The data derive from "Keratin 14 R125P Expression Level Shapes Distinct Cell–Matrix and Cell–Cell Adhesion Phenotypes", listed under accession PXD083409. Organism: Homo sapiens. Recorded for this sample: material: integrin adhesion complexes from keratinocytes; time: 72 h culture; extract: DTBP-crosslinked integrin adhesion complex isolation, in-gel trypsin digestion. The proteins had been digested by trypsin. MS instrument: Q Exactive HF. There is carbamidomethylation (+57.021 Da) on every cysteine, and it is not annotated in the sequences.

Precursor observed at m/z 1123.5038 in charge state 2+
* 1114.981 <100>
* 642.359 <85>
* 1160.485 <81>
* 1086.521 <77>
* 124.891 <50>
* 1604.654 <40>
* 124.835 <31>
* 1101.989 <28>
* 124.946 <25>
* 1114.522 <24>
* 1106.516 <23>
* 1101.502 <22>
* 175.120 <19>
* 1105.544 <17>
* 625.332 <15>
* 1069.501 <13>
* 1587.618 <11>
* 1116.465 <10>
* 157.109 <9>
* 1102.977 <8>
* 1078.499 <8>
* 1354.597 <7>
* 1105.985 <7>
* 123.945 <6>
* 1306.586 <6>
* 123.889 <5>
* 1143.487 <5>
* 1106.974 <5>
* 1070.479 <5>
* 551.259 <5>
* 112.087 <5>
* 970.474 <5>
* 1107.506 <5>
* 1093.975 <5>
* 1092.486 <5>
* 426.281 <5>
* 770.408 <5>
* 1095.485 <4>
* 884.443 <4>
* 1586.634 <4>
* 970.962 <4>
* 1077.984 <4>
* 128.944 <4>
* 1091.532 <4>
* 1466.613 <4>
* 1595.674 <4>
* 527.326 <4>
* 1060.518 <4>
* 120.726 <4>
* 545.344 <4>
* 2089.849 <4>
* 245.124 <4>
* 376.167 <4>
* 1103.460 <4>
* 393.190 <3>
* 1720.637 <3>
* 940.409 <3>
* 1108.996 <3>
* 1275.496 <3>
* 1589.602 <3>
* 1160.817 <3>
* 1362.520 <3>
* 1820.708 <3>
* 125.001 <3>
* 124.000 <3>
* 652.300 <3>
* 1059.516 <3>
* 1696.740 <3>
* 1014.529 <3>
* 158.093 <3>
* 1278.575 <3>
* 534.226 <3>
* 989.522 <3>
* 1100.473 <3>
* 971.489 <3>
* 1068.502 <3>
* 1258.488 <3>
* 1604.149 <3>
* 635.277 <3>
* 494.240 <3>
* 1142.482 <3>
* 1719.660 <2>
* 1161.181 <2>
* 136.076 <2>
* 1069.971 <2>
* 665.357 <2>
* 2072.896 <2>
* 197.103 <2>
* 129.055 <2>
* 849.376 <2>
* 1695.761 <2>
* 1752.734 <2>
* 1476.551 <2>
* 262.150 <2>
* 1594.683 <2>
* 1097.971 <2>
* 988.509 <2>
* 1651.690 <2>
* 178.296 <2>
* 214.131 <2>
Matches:
1. RGVITDQNSDGYCQTGTMSR, probability 0.99
Modified residues: only the fixed ones
Elemental formula: C88H144N30O35S2
Monoisotopic mass: 2244.9852 Da
From protein: Desmoplakin (DSP, P15924)
Taxon: Homo sapiens
Precursor neutral mass: 2244.993 Da
Peak identities:
R-NH3 immonium 112.087
Y immonium 136.076
y1-H2O 157.109
y1-NH3 158.093
y1 175.120
b2-NH3 197.103
b2 214.131
y2-NH3 245.124
y2 262.150
y3-NH3 376.167
y3 393.190
b4 426.281
y4 494.240
b5 527.326
y5-NH3 534.226
y5 551.259
b6-NH3 625.332
y6-NH3 635.277
b6 642.359
y6 652.300
b7 770.408
b8 884.443
y8 940.409
b9 971.489
b10-H2O 1068.502
b10-NH3 1069.501
b10 1086.521
y9 1103.460
parent-NH3 2+ 1114.981
y10-H2O 1142.482
y10 1160.485
y11-NH3 1258.488
y11 1275.496
b12 1306.586
y12 1362.520
b13 1466.613
y14-H2O 1586.634
y14-NH3 1587.618
b14 1594.683
b14 isotope 1595.674
y14 1604.654
b15 1695.761
y15 1719.660
b16 1752.734
y16 1820.708
y19-NH3 2072.896